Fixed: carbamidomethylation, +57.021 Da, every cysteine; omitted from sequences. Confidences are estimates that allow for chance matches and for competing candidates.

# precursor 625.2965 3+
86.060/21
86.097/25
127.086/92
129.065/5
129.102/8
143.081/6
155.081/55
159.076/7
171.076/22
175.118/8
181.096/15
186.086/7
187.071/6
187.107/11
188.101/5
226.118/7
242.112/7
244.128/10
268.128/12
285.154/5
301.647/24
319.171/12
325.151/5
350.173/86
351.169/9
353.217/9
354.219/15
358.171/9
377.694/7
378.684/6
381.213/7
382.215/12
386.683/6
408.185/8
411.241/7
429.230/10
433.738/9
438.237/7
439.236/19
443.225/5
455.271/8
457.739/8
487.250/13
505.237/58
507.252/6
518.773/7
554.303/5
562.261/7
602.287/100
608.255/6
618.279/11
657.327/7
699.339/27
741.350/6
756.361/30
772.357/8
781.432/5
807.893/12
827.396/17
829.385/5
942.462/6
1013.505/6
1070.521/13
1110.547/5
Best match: GPP[+15.9949]GPMGPPGWAGPPGESGR
Confidence: toss-up
Alternatives: GP[+15.9949]PGPMGPPGWAGPPGESGR [long shot]; GPPGPMGPP[+15.9949]GWAGPPGESGR [long shot]
Identified fragments (top candidate):
86.060/21 [?]
86.097/25 [?]
127.086/92 [a(2)]
129.065/5 [AG internal]
129.102/8 [?]
143.081/6 [P[+15.9949]G-CO internal]
155.081/55 [b(2)]
159.076/7 [GE-CO internal]
171.076/22 [P[+15.9949]G internal]
175.118/8 [y(1)]
181.096/15 [?]
186.086/7 [?]
187.071/6 [GE internal]
187.107/11 [?]
188.101/5 [?]
226.118/7 [AGP internal]
242.112/7 [?]
244.128/10 [?]
268.128/12 [b(3)]
285.154/5 [?]
301.647/24 [y(6) 2+]
319.171/12 [y(3)]
325.151/5 [b(4)]
350.173/86 [y(7) 2+]
351.169/9 [?]
353.217/9 [?]
354.219/15 [?]
358.171/9 [?]
377.694/7 [?]
378.684/6 [y(8) 2+]
381.213/7 [?]
382.215/12 [?]
386.683/6 [?]
408.185/8 [?]
411.241/7 [?]
429.230/10 [?]
433.738/9 [?]
438.237/7 [?]
439.236/19 [?]
443.225/5 [?]
455.271/8 [?]
457.739/8 [?]
487.250/13 [?]
505.237/58 [y(5)]
507.252/6 [?]
518.773/7 [?]
554.303/5 [?]
562.261/7 [?]
602.287/100 [y(6)]
608.255/6 [?]
618.279/11 [?]
657.327/7 [?]
699.339/27 [y(7)]
741.350/6 [?]
756.361/30 [y(8)]
772.357/8 [?]
781.432/5 [?]
807.893/12 [?]
827.396/17 [y(9)]
829.385/5 [?]
942.462/6 [?]
1013.505/6 [?]
1070.521/13 [?]
1110.547/5 [?]

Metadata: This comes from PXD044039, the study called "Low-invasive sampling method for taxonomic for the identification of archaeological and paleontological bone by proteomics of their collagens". Sample conditions: material: bone. Peptides were generated by digestion with trypsin. The instrument in this experiment was Q Exactive Plus.